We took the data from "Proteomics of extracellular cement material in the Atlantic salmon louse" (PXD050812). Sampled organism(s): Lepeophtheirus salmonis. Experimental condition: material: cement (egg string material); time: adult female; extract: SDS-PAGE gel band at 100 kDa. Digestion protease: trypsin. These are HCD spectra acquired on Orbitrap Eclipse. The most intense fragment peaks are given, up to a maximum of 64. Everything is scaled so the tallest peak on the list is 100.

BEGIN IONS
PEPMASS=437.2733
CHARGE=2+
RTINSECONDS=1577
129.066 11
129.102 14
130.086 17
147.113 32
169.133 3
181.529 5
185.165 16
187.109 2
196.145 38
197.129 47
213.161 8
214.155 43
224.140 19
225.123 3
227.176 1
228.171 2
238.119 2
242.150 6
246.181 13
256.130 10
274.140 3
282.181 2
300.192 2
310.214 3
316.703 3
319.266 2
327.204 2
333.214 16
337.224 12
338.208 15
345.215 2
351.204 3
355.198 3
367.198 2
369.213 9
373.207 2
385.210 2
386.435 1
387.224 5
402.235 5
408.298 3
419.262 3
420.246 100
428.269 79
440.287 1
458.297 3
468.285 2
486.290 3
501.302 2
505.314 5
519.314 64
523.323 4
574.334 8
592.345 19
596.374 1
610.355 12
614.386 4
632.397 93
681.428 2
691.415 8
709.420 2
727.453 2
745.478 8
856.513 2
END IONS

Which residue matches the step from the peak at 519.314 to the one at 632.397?
The residue mass of leucine or isoleucine (L/I) is 113.084, which matches the gap of 113.083.

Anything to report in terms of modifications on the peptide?
No, nothing to report.

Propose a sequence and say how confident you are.
QILVSSVK (confident)

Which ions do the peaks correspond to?
147.11 = y1, 246.18 = y2, 333.21 = y3, 420.25 = y4, 519.31 = y5, 632.40 = y6, 316.70 = y6^2+, 745.48 = y7, 242.15 = b2, 129.10 = y1-H2O, 130.09 = y1-NH3, 228.17 = y2-H2O, 402.24 = y4-H2O, 501.30 = y5-H2O, 614.39 = y6-H2O, 224.14 = b2-H2O, 225.12 = b2-NH3, 337.22 = b3-H2O, 338.21 = b3-NH3, 523.32 = b5-H2O, 610.36 = b6-H2O, 709.42 = b7-H2O, 214.16 = a2, 428.27 = precursor-H2O^2+, 185.17 = int. LV-CO, 187.11 = int. VS, 213.16 = int. LV, 227.18 = int. IL, 256.13 = int. VSS-H2O, 274.14 = int. VSS, 282.18 = int. LVS-H2O, 300.19 = int. LVS, 373.21 = int. VSSV, 387.22 = int. LVSS

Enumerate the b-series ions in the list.
b2.

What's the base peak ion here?
The ion at m/z 420.246 is y4, corresponding to the last 4 residues (SSVK), charge 1+.

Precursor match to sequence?
m/z (calc) = 437.2738; error = -1.2 ppm.